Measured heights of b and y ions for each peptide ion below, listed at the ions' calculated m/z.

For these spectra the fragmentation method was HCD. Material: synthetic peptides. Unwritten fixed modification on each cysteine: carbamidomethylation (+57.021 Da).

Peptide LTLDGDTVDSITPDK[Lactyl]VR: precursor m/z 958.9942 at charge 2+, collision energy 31
175.119 = 34 "y1"
215.139 = 43 "b2"
274.187 = 6 "y2"
443.250 = 18 "b4"
474.303 = 26 "y3"
494.277 = 3 "y8^2"
500.271 = 8 "b5"
551.791 = 1 "y9^2"
589.330 = 7 "y4"
601.325 = 1 "y10^2"
615.298 = 6 "b6"
686.383 = 100 "y5"
709.362 = 2 "y12^2"
716.346 = 8 "b7"
787.431 = 69 "y6"
795.386 = 1 "y14^2"
815.415 = 3 "b8"
900.515 = 21 "y7"
930.441 = 4 "b9"
987.547 = 56 "y8"
1017.474 = 4 "b10"
1102.574 = 60 "y9"
1130.558 = 1 "b11"
1201.642 = 30 "y10"
1302.690 = 30 "y11"
1417.717 = 7 "y12"
1474.738 = 7 "y13"
1589.765 = 10 "y14"
1702.849 = 1 "y15"

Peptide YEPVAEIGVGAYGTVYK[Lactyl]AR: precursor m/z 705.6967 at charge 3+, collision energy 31
175.119 = 57 "y1"
223.640 = 1 "y3^2"
246.156 = 33 "y2"
293.113 = 39 "b2"
305.171 = 15 "y4^2"
354.706 = 4 "y5^2"
446.272 = 30 "y3"
550.790 = 25 "y9^2"
560.271 = 15 "b5"
579.301 = 16 "y10^2"
609.336 = 100 "y4"
657.346 = 6 "y12^2"
689.314 = 30 "b6"
708.404 = 36 "y5"
802.398 = 13 "b7"
809.452 = 40 "y6"
859.420 = 22 "b8"
866.473 = 68 "y7"
976.510 = 25 "y18^2"
1015.509 = 31 "b10"
1029.536 = 52 "y8"
1086.547 = 11 "b11"
1100.573 = 12 "y9"
1157.595 = 22 "y10"
1313.685 = 8 "y12"
1555.812 = 4 "y14"
1626.849 = 1 "y15"

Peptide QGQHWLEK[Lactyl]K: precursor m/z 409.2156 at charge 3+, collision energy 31
147.113 = 54 "y1"
174.118 = 5 "y2^2"
186.087 = 12 "b2"
295.181 = 5 "y4^2"
347.229 = 97 "y2"
375.688 = 5 "b6^2"
388.221 = 4 "y5^2"
451.205 = 7 "b4"
456.751 = 49 "y6^2"
476.271 = 100 "y3"
540.267 = 7 "b8^2"
549.291 = 15 "y8^2"
589.356 = 81 "y4"
637.284 = 4 "b5"
750.368 = 1 "b6"
775.435 = 28 "y5"
879.411 = 4 "b7"
912.494 = 3 "y6"

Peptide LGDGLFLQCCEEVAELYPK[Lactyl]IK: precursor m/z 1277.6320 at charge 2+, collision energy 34
147.113 = 7 "y1"
171.113 = 3 "b2"
260.197 = 6 "y2"
286.140 = 8 "b3"
343.161 = 10 "b4"
456.245 = 7 "b5"
460.313 = 12 "y3"
557.366 = 100 "y4"
603.314 = 7 "b6"
720.429 = 18 "y5"
833.513 = 8 "y6"
1033.593 = 9 "y8"

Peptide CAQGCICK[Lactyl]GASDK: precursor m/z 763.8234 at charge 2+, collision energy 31
147.113 = 27 "y1"
262.140 = 29 "y2"
339.177 = 1 "y6^2"
349.172 = 52 "y3"
417.155 = 84 "b4"
420.209 = 17 "y4"
475.734 = 2 "y8^2"
477.230 = 100 "y5"
525.712 = 1 "b8^2"
648.290 = 1 "y11^2"
677.346 = 49 "y6"
850.300 = 1 "b7"
1265.507 = 1 "b11"

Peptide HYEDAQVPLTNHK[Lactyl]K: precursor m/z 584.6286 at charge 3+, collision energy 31
147.113 = 22 "y1"
215.590 = 2 "b3^2"
301.130 = 14 "b2"
308.622 = 13 "b5^2"
347.229 = 16 "y2"
350.193 = 1 "y5^2"
372.651 = 2 "b6^2"
406.735 = 1 "y6^2"
430.172 = 4 "b3"
455.261 = 65 "y7^2"
484.288 = 7 "y3"
504.795 = 8 "y8^2"
527.254 = 6 "b9^2"
545.199 = 23 "b4"
598.331 = 4 "y4"
604.343 = 1 "y10^2"
616.236 = 30 "b5"
699.378 = 26 "y5"
744.295 = 85 "b6"
807.910 = 1 "y13^2"
812.462 = 16 "y6"
843.363 = 30 "b7"
909.515 = 100 "y7"
1053.500 = 5 "b9"

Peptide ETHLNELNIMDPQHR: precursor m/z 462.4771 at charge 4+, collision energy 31
175.119 = 24 "y1"
220.622 = 2 "y3^2"
231.098 = 2 "b2"
241.124 = 1 "b4^2"
269.148 = 59 "y4^2"
298.145 = 7 "b5^2"
299.485 = 1 "y7^3"
312.178 = 9 "y2"
326.662 = 15 "y5^2"
368.156 = 5 "b3"
392.182 = 32 "y6^2"
419.209 = 1 "b7^2"
440.236 = 8 "y3"
448.724 = 9 "y7^2"
456.223 = 3 "y11^3"
481.241 = 8 "b4"
505.745 = 10 "y8^2"
537.289 = 100 "y4"
558.263 = 2 "b14^3"
562.287 = 4 "y9^2"
595.283 = 14 "b5"
652.316 = 43 "y5"
704.332 = 1 "b12^2"
724.326 = 39 "b6"
740.372 = 2 "y12^2"
768.362 = 1 "b13^2"
783.357 = 42 "y6"
837.410 = 2 "b7"
859.426 = 1 "y14^2"
896.441 = 1 "y7"
951.453 = 1 "b8"
1010.484 = 2 "y8"